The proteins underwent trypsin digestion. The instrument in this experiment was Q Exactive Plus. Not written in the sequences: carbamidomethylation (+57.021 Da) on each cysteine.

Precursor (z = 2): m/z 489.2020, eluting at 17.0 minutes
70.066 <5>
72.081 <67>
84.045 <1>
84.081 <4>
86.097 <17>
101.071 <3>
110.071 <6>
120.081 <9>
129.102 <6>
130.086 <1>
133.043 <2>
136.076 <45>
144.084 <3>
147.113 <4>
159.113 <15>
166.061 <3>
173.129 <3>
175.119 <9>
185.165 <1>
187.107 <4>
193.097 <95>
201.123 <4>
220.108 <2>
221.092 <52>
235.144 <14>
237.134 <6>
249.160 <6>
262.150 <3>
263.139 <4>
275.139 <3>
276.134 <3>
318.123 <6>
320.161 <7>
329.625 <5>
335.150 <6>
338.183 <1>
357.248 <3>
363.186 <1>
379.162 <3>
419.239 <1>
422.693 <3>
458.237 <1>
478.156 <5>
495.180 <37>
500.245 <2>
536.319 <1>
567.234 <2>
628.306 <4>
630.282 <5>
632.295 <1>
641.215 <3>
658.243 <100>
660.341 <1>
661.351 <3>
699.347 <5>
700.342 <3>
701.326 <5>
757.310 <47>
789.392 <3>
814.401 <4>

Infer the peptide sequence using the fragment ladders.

The precursor at m/z 489.2020 with charge 2+ has a neutral mass of 976.389 Da.

The y-ion series, read from the C-terminus, with a start of 19.018 (water plus a proton):
y1 175.119: +156.101 = R
y2 335.150: +160.031 = C(+57.02)
y3 495.180: +160.030 = C(+57.02)
y4 658.243: +163.063 = Y
y5 757.310: +99.067 = V
Beyond the last y ion, up to the whole peptide (MH+): 220.09 = perhaps G + Y (order unknown)

Reading from the N-terminal end, the b series starts at a proton (1.007):
b2 221.092: +220.085 = perhaps G + Y (order unknown)
b3 320.161: +99.069 = V

What the steps support is <gap 220.085>VYCCR; they leave the rest open.

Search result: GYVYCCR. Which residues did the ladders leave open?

GY accounts for the 220.085 gap (calc. 220.085).
Its calculated mass is 976.390 Da, and the precursor gives 976.389.

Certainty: 99%
Fragment matches:
immonium V 72.081
immonium C(cam) 133.043
immonium Y 136.076
y1 175.119
a2 193.097
b2 221.092
internal-YV-CO 235.144
internal-YV 263.139
y2-NH3 318.123
b3 320.161
y4++ 329.625
y2 335.150
y5++ 379.162
y3-NH3 478.156
y3 495.180
y4-NH3 641.215
y4 658.243
y5 757.310